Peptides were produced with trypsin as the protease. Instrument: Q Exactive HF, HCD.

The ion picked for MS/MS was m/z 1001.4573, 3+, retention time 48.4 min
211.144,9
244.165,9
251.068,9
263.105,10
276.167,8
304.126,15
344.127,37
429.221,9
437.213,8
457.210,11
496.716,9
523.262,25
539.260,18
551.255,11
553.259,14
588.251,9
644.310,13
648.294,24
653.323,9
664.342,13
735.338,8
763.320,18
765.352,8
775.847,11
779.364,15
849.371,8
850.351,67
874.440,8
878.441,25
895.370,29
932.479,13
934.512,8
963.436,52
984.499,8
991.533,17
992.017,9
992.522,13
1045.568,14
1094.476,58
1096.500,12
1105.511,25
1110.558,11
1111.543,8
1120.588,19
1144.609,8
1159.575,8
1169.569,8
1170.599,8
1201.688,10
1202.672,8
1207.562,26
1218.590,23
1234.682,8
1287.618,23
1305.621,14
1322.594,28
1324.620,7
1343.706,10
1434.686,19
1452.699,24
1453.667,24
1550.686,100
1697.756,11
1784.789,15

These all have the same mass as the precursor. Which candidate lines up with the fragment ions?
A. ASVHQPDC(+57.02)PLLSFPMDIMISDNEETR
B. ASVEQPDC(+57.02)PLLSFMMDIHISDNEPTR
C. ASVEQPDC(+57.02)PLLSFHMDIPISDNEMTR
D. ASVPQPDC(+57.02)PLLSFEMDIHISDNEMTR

A, that is, ASVHQPDC(+57.02)PLLSFPMDIMISDNEETR.

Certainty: very high
Annotation:
- int. PL, 211.144
- y2+, 276.167
- int. PMD, 344.127
- int. PMDI, 457.210
- b9++, 496.716
- b5+, 523.262
- b10++, 553.259
- int. PMDIM, 588.251
- b12-H2O++, 644.310
- y5+, 648.294
- b12++, 653.323
- b7+, 735.338
- y6+, 763.320
- y13++, 775.847
- y14++, 849.371
- y7+, 850.351
- b8+, 895.370
- y8+, 963.436
- y9+, 1094.476
- b10+, 1105.511
- y10+, 1207.562
- b11+, 1218.590
- b12-H2O+, 1287.618
- b12+, 1305.621
- y11+, 1322.594
- b13-H2O+, 1434.686
- b13+, 1452.699
- y13+, 1550.686
- y14+, 1697.756
- y15+, 1784.789